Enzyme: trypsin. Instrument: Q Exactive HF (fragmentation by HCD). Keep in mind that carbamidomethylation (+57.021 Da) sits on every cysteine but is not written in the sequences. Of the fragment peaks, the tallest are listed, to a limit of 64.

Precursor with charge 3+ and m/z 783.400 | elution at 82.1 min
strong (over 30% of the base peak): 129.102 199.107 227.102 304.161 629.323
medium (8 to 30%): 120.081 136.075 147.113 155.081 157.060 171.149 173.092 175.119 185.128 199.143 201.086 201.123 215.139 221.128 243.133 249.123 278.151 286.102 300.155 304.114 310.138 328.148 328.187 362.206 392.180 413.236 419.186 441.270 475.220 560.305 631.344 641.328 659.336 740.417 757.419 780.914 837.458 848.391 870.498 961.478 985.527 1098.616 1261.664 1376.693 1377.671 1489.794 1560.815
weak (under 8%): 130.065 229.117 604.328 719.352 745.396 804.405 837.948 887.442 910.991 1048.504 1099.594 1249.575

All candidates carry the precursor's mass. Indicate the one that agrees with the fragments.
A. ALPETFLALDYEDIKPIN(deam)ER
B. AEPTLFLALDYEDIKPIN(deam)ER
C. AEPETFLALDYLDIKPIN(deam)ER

The answer is C. b and y ion matches: 9 for A, 9 for B and 18 for C.

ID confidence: very strong
Peak annotations:
304.161 → y2
629.323 → y5
227.102 → internal EP
199.107 → internal EP-CO
173.092 → a2
328.148 → internal PET
757.419 → y6
985.527 → y8
175.119 → y1
136.075 → Y immonium
870.498 → y7
300.155 → internal ALD
1376.693 → y11
419.186 → y3
1098.616 → y9
310.138 → internal PET-H2O
201.086 → b2
249.123 → internal TF
780.914 → y13++
1261.664 → y10
120.081 → F immonium
631.344 → y10++
475.220 → internal PETF
221.128 → internal TF-CO
837.458 → y14++
1489.794 → y12
185.128 → internal LA
659.336 → internal PETFLA
413.236 → internal LALD
362.206 → internal TFL
392.180 → internal LDY
1560.815 → y13
201.123 → internal LD-CO
229.117 → internal LD
745.396 → y12++
910.991 → y15++